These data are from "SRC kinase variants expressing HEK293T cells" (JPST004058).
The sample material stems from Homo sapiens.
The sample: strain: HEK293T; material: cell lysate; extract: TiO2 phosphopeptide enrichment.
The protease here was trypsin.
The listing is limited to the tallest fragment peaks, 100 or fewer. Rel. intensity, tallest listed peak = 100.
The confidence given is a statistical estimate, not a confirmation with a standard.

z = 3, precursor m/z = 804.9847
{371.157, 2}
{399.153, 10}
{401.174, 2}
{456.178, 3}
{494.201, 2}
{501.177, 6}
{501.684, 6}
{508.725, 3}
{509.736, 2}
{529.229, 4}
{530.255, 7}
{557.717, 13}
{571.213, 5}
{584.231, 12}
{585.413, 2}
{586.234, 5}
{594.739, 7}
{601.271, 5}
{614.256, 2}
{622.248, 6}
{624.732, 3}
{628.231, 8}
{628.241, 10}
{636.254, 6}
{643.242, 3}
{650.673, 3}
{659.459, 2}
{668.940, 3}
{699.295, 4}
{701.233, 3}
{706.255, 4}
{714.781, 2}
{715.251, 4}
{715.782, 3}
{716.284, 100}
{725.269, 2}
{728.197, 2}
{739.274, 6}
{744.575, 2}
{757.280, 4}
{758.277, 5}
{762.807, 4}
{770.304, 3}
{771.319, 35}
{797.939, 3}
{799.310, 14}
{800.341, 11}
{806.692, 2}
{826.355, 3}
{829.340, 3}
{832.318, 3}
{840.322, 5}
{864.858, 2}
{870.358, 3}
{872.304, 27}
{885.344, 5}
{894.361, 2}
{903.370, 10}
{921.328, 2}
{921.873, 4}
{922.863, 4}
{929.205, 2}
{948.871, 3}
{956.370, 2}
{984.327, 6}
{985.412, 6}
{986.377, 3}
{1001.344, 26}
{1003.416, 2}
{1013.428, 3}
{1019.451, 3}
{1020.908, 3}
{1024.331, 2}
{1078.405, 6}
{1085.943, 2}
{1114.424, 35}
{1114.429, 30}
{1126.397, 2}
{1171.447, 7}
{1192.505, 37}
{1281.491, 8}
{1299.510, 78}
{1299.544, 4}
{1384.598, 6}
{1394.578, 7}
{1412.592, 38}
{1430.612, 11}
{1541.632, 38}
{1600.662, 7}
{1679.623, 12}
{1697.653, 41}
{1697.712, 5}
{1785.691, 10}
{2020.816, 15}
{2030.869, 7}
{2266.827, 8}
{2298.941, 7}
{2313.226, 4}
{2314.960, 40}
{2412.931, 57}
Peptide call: REDEGEPGDEGQLEDEGS(+79.97)QEK, very high
Molecular formula: C91H142N27O48P | Theoretical neutral mass: 2411.9238 Da | Mass error: +3.5 ppm | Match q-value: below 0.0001 | Source protein: Transcription elongation factor A protein-like 3 (TCEAL3, Q969E4) | Protein positions: 48-68 | Residues the ladder does not order: R1-D3, E4-E6, P7-G8, S18-E20
Peak identities: y4 = 571.213, y5 +G = 628.231, y6 +E = 757.280, y7 +D = 872.304, y8 +E = 1001.344, y8^2 = 501.177, y12^2 = 714.781, y15 +PGD = 1697.653, b3 +RED = 401.174, b6 +EGE = 716.284, b8 +PG = 870.358, b10 +DE = 1114.429, b10^2 = 557.717, b11 +G = 1171.447, b11^2 = 586.234, b12 +Q = 1299.510, b13 +L = 1412.592, b14 +E = 1541.632, b14^2 = 771.319, b16 +DE = 1785.691, b17^2 +G = 921.873, b20 +S(+79.97)QE = 2266.827, y5-98 = 530.255, y8-98 = 903.370, y8-17 = 984.327, y9-98^2 = 508.725, y11-98^2 = 601.271, y15-98^2 = 800.341, y15-18^2 = 840.322, y16-98^2 = 864.858, b12-18 = 1281.491, b13-18 = 1394.578, b14-17^2 = 762.807, b18-98^2 = 956.370, a13 = 1384.598, precursor-17^3 = 799.310, precursor = 2412.931, internal EPGD = 399.153, internal PGDEGQ = 584.231, y8^2 isotope = 501.684